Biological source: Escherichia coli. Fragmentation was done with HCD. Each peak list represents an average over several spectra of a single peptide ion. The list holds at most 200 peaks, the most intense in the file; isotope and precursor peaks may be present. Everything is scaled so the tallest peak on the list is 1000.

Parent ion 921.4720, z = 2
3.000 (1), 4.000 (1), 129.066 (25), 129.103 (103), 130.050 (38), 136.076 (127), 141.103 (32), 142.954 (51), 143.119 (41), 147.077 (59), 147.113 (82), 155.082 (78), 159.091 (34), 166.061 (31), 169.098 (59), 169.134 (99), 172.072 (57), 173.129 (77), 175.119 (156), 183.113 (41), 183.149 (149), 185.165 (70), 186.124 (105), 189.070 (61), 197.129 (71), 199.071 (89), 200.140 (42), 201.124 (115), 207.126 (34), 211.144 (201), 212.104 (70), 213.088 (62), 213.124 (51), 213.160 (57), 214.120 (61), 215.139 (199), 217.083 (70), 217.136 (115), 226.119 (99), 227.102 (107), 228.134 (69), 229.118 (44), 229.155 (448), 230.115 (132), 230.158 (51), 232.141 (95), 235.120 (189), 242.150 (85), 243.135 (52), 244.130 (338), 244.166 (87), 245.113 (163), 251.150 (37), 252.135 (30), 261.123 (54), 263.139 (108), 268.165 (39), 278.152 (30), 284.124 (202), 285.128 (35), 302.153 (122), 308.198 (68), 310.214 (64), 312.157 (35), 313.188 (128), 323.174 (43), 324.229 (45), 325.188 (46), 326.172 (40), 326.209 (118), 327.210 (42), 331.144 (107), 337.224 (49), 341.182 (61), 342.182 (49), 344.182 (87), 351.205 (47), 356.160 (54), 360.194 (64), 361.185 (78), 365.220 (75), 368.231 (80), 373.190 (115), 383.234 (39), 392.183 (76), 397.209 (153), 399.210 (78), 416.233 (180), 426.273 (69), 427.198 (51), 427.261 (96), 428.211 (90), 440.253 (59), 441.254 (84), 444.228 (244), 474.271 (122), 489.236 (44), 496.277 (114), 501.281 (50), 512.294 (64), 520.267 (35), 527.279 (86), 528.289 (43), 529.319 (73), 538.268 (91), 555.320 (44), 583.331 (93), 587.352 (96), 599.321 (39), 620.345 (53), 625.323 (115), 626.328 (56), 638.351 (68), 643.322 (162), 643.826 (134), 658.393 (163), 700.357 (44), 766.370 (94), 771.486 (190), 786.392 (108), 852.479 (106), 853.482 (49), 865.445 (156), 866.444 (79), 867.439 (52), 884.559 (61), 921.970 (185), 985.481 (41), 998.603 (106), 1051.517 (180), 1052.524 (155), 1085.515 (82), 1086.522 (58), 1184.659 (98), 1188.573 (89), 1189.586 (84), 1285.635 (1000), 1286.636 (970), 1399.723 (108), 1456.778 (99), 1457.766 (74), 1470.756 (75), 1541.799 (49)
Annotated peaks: 175.119 [y1 +R], 538.268 [y4 +SFE], 766.370 [y6 +VE], 865.445 [y7 +V], 1051.517 [y8 +W], 1188.573 [y9 +H], 1285.635 [y10 +P], 643.322 [y10²⁺], 189.070 [b2 +MG], 302.153 [b3 +I], 373.190 [b4 +A], 444.228 [b5 +A], 416.233 [a5], 242.150 [GIA internal], 313.188 [GIAA internal], 520.267 [PHWV internal], 159.091 [imm(W)], 643.826 [y10²⁺ isotope], 866.444 [y7 isotope], 867.439 [y7 2nd isotope], 1052.524 [y8 isotope], 1189.586 [y9 isotope], 1286.636 [y10 isotope]
Top hit: MGIAALPHWVVESFER (prob. 99%)
Elemental formula: C85H128N22O22S
Intensity explained: 31%
Species: Escherichia coli